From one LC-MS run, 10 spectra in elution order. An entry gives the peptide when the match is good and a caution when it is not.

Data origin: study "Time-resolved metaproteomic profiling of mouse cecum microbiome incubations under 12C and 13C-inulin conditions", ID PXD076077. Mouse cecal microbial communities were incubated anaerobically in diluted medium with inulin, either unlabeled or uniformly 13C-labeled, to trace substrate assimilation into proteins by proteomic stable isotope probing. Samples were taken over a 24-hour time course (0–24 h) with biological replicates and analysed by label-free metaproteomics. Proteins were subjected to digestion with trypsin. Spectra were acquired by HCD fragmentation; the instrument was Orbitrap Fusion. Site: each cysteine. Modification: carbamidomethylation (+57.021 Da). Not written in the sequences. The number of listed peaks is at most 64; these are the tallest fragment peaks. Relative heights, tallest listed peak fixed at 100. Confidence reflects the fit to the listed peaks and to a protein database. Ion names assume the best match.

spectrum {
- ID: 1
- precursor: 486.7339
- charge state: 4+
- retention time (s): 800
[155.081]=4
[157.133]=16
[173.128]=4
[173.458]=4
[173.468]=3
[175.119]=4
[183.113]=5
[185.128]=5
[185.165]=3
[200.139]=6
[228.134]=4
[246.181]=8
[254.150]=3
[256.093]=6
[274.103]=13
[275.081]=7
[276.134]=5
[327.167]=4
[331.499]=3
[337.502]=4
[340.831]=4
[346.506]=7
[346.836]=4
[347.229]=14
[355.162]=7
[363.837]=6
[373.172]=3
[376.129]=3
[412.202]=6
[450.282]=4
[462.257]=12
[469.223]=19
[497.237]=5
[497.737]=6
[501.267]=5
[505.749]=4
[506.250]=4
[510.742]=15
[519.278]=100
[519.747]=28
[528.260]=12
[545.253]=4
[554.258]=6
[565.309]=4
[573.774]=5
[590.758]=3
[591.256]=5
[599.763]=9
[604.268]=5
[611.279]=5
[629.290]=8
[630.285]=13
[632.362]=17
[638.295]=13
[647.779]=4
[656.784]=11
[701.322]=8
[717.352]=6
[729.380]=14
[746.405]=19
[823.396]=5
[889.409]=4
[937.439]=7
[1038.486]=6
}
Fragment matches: 246.181 is y2 +VK, 347.229 is y3 +T, 462.257 is y4 +D, 519.278 is y5 +G, 632.362 is y6 +I, 746.405 is y7 +N, 450.282 is b4, 565.309 is b5 +D, 501.267 is y5-18, 729.380 is y7-17, 889.409 is y8-17, 256.093 is internal GDT-18, 274.103 is internal GDT, 373.172 is internal GDTV
Peptide: LKAHDENNDCNIGDTVK as its M+1 isotope
How sure: strong
Modifications: only the fixed ones
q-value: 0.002
Residues the ladder does not order: L1-H4, E6-C10, V16-K17

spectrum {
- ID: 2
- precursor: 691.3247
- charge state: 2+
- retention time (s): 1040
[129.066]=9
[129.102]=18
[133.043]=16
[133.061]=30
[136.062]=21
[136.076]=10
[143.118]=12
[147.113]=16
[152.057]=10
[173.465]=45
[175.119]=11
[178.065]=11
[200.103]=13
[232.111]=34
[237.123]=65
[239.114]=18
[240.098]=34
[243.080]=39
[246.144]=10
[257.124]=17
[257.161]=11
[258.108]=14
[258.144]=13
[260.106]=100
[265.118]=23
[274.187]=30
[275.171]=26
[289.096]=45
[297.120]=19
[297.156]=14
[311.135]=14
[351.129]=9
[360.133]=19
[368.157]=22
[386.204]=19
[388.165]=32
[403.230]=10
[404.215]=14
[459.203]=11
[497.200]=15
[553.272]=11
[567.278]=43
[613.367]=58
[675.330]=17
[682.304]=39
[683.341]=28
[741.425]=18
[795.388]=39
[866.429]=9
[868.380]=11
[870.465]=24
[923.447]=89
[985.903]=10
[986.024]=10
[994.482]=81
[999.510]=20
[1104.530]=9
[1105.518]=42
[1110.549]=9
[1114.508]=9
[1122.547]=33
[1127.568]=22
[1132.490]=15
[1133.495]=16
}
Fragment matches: nothing assigned
Peptide: unassigned

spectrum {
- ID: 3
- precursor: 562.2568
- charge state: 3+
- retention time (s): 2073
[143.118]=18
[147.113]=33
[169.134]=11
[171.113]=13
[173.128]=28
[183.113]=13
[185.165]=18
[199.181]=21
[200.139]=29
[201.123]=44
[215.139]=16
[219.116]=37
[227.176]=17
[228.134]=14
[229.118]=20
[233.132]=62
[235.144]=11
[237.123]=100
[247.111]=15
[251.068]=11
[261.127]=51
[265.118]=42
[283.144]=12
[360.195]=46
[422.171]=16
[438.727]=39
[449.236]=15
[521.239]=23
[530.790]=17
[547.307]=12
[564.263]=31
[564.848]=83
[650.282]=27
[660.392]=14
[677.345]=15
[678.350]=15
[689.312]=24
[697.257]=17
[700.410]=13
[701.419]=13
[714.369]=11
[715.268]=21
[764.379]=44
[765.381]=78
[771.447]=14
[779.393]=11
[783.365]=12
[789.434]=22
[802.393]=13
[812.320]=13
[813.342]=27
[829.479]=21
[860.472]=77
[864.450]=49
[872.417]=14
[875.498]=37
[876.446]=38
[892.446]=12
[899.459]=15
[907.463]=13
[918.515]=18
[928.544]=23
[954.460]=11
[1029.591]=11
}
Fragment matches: 147.113 is y1 +K, 422.171 is y3 +CD, 521.239 is y4 +V, 650.282 is y5 +E, 813.342 is y6 +Y, 229.118 is b2 +DL, 872.417 is b8, 783.365 is b7-18, 201.123 is a2
Peptide: DLKPEMSAYEVCDK
How sure: strong
Modifications: only the fixed ones
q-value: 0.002
Residues the ladder does not order: D1-L2, K3-A8, C12-D13

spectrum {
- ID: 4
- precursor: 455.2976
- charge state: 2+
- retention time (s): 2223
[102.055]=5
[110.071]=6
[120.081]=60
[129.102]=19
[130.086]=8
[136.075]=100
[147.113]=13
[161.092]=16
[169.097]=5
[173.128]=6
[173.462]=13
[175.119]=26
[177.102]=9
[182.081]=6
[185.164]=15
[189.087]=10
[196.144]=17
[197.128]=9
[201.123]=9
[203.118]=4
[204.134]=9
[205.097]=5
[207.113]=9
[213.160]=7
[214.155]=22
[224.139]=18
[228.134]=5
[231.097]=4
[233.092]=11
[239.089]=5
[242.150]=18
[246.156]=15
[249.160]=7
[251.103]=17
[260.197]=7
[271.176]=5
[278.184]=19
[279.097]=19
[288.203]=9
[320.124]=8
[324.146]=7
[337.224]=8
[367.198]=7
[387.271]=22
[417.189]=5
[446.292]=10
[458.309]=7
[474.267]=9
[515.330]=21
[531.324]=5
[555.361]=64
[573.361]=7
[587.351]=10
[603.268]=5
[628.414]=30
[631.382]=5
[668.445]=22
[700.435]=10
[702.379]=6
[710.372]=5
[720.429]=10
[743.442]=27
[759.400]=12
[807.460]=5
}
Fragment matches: 175.119 is y1 +R, 387.271 is y3 +LV, 458.309 is y4 +A, 555.361 is y5 +P, 278.184 is y5^2+, 668.445 is y6 +L, 242.150 is b2 +QL, 224.139 is b2-18, 337.224 is b3-18, 214.155 is a2, 446.292 is prec-18^2+
Peptide: QLLPALVR
How sure: moderate
Alternatives: QILAPVIR (very weak)

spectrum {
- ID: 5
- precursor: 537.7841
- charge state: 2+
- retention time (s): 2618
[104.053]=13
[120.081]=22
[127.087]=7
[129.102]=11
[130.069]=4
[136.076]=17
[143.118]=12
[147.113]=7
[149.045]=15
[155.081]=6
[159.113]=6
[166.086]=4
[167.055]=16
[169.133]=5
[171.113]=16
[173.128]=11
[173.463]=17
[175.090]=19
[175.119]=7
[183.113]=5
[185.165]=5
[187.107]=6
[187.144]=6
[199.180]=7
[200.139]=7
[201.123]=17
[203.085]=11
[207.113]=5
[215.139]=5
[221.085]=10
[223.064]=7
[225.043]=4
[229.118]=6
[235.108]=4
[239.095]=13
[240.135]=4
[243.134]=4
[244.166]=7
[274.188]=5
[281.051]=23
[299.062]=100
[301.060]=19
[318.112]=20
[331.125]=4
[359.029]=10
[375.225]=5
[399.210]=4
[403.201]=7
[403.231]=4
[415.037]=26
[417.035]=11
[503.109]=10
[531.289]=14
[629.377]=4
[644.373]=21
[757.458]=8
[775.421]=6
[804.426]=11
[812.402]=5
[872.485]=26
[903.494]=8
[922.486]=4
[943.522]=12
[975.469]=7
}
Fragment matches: nothing assigned
Peptide: not identified

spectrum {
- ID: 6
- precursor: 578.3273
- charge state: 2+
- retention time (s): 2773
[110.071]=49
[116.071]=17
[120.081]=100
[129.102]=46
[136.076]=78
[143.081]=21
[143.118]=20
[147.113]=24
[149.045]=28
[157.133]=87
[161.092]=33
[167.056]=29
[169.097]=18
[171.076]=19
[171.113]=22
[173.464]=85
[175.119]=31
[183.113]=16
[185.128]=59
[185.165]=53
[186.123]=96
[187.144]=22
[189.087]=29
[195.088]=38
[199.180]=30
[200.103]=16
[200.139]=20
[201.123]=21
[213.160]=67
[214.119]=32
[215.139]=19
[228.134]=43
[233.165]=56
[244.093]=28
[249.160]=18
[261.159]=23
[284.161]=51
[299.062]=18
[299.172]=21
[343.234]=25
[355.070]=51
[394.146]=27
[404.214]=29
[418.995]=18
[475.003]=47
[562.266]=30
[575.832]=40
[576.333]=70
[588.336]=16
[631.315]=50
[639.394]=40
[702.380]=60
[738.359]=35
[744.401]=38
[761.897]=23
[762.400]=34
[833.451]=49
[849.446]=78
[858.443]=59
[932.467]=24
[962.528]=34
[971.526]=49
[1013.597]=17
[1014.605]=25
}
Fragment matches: 175.119 is y1 +R, 631.315 is y5, 744.401 is y6 +L, 858.443 is y7 +N, 971.526 is y8 +I, 185.128 is b2 +AI, 157.133 is a2
Peptide: AIINLNDLNR
How sure: strong
Modifications: none
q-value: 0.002
Residues the ladder does not order: A1-I2, N6-N9

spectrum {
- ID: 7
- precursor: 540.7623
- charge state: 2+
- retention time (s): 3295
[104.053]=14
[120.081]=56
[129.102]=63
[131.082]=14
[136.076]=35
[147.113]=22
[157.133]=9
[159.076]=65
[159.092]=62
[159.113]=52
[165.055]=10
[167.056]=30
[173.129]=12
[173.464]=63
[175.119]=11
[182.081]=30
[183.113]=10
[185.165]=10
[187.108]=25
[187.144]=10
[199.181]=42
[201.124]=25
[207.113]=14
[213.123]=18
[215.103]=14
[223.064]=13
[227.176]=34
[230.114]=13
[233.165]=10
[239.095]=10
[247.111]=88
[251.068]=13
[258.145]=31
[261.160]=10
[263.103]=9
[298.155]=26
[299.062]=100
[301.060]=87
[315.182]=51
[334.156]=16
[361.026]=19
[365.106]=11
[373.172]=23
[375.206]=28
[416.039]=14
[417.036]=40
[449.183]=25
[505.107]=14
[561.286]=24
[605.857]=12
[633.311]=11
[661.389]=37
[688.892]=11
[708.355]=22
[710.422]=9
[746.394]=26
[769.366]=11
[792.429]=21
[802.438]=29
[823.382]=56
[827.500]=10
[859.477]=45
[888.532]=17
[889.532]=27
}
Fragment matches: 247.111 is y2 +PM, 375.206 is y3 +K, 561.286 is y4 +W, 708.355 is y5 +F, 823.382 is y6 +D, 159.076 is b2 +TG, 258.145 is b3 +V, 373.172 is b4 +D, 131.082 is a2, 449.183 is internal DFW, 104.053 is immonium M, 120.081 is immonium F, 159.092 is immonium W
Peptide: TGVDFWKPM
How sure: very strong
Modifications: none
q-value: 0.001
Residues the ladder does not order: T1-G2, P8-M9

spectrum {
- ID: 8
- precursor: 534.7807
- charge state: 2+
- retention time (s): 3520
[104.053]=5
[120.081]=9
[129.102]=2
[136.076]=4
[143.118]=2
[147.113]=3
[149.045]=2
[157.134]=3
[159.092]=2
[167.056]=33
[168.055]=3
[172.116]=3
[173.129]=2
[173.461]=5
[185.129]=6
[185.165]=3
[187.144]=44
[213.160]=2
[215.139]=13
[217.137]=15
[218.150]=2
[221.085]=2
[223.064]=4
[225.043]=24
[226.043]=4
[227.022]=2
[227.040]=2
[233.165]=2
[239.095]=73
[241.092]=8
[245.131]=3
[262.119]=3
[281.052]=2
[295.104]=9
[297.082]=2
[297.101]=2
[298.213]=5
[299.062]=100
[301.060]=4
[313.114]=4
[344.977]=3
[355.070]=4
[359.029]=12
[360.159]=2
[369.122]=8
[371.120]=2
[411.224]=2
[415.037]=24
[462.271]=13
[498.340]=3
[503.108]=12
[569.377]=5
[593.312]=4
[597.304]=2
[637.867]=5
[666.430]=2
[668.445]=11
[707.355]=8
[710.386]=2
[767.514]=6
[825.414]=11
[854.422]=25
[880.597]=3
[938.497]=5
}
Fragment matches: 147.113 is y1 +K, 218.150 is y2 +A, 462.271 is y4 +PF, 593.312 is y5 +M, 707.355 is y6 +N, 854.422 is y7 +F, 215.139 is b2 +TL, 129.102 is y1-18, 187.144 is a2, 104.053 is immonium M, 120.081 is immonium F
Peptide: TLFNMPFAK
How sure: strong
Modifications: none
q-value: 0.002
Residues the ladder does not order: T1-L2, P6-F7

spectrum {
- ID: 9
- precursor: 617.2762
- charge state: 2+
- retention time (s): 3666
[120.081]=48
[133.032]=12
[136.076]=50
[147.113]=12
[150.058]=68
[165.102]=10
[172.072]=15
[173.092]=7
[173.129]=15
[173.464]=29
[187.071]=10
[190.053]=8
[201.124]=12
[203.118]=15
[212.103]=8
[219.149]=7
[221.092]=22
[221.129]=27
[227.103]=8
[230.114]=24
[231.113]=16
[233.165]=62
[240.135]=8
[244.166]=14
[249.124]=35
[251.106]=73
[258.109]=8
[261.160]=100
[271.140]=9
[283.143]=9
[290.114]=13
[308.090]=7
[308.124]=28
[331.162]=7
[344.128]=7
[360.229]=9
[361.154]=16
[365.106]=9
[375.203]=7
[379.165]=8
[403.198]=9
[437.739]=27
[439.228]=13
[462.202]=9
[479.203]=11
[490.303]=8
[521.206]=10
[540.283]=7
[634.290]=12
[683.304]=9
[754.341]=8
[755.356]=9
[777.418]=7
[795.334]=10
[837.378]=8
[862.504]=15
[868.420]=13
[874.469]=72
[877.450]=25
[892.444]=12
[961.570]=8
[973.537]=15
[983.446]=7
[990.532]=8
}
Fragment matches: 150.058 is y1 +M, 251.106 is y2 +T, 379.165 is y3 +Q, 221.092 is b2 +YG, 308.124 is b3 +S, 683.304 is b6 +LFD, 754.341 is b7 +A, 983.446 is b9 +TQ, 361.154 is y3-18, 462.202 is y4-18, 795.334 is y7-18, 290.114 is b3-18, 403.198 is b4-18, 837.378 is b8-18, 331.162 is internal TQT, 120.081 is immonium F, 136.076 is immonium Y
Peptide: YGSLFDATQTM
How sure: very strong
Modifications: none
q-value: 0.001
Residues the ladder does not order: Y1-G2, L4-D6

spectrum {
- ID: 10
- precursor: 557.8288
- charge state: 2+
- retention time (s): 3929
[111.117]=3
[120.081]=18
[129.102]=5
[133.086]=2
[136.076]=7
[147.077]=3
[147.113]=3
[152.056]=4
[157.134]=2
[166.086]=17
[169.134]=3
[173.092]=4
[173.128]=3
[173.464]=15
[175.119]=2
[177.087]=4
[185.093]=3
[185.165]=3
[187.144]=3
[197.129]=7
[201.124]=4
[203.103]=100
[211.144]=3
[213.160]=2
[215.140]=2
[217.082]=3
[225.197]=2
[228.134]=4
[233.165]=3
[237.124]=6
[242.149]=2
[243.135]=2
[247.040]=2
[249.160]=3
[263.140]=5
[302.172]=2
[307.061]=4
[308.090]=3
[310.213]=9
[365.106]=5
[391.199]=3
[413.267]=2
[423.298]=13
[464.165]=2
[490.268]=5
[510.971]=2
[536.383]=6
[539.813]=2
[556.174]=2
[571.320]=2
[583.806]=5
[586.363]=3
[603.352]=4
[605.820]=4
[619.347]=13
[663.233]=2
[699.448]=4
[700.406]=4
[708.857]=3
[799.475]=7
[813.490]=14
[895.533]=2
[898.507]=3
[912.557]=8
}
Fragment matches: 203.103 is y2 +PS, 302.172 is y3 +V, 211.144 is b2 +LP, 423.298 is b4 +IV, 536.383 is b5 +L, 699.448 is b6 +Y, 813.490 is b7 +N, 912.557 is b8 +V, 185.093 is y2-18, 895.533 is b8-17, 169.134 is internal VP-28, 185.165 is internal IV-28, 197.129 is internal VP, 213.160 is internal IV, 310.213 is internal PIV, 391.199 is internal LYN, 490.268 is internal VLYN, 586.363 is internal PIVLY, 700.406 is internal PIVLYN, 136.076 is immonium Y
Peptide: LPIVLYNVPS
How sure: very strong
Modifications: none
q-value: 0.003
Residues the ladder does not order: L1-P2, I3-V4, P9-S10